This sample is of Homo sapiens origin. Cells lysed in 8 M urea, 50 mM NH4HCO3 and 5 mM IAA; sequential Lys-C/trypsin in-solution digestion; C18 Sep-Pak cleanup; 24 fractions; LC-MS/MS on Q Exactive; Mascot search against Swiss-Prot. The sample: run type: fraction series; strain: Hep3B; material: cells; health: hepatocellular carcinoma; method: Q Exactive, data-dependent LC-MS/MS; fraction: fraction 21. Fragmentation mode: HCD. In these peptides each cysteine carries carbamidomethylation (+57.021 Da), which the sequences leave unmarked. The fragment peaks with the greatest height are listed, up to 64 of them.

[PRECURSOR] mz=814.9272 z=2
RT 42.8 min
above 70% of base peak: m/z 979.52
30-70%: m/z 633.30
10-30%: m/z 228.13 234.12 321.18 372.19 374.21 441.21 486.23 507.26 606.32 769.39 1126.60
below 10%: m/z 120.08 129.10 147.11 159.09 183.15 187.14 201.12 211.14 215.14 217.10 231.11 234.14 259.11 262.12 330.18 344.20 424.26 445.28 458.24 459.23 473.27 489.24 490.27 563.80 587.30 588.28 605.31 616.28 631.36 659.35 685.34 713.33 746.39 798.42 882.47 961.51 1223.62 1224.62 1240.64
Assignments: 147.11: y1; 234.14: y2; 321.18: y3; 507.26: y4; 606.32: y5; 769.39: y6; 882.47: y7; 979.52: y8; 490.27: y8^2; 1126.60: y9; 563.80: y9^2; 1240.64: y10; 129.10: y1-18; 489.24: y4-18; 961.51: y8-18; 1223.62: y10-17; 259.11: b2-17; 372.19: b3-17; 486.23: b4-17; 633.30: b5-17; 183.15: int(PI-28); 211.14: int(PI); 228.13: int(IN); 234.12: int(NF-28); 262.12: int(NF); 374.21: int(PIY); 473.27: int(PIYV); 659.35: int(PIYVW); 746.39: int(PIYVWS); 120.08: immonium F; 159.09: immonium W; 1224.62: y10-17 M+1
Match: QFINFPIYVWSSK
Reliability: near certain
Modifications: none
Chemical formula: C81H113N17O19
Calculated monoisotopic mass: 1627.8399 Da
Precursor mass error: -0.0 ppm
Intensity explained: 85%
Bond coverage: 10 of 12
Protein match: Endoplasmin (HSP90B1, P14625)
Residues: 273-285
Measured neutral mass: 1627.840 Da
Order not fixed by the main ion series: Q1-I3